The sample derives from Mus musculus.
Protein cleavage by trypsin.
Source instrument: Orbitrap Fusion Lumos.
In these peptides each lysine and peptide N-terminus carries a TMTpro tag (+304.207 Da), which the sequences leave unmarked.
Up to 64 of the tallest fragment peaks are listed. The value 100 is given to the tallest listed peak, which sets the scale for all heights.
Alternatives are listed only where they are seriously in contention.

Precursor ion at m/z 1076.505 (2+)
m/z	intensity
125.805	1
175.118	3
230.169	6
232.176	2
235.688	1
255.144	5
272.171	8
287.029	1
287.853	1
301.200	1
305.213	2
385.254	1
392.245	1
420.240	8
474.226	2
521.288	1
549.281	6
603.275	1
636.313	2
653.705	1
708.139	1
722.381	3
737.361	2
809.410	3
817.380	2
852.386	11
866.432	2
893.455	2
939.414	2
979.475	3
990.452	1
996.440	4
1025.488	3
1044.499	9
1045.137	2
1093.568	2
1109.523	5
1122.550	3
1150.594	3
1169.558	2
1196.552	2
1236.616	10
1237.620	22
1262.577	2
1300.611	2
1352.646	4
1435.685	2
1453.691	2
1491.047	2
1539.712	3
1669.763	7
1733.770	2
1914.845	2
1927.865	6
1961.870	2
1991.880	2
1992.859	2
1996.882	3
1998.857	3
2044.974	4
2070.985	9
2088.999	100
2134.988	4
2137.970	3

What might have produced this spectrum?
- DESTDSGLSM(ox)SSYSIPR (0.99)

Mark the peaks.
y1	175.118
y2-NH3	255.144
y2	272.171
tag ion	305.213
y3	385.254
a1	392.245
b1	420.240
a2	521.288
b2	549.281
b3	636.313
y6	722.381
b4	737.361
y7	809.410
b5	852.386
b6	939.414
y9-CH4SO	979.475
b7	996.440
p-CH4SO^2	1044.499
b8	1109.523
b9	1196.552
y12-CH4SO	1236.616
y12	1300.611
y15-CH4SO	1539.712

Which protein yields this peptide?
Transcriptional coactivator YAP1 (Yap1, P46938), residues 380 to 396.

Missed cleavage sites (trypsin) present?
Count: 0.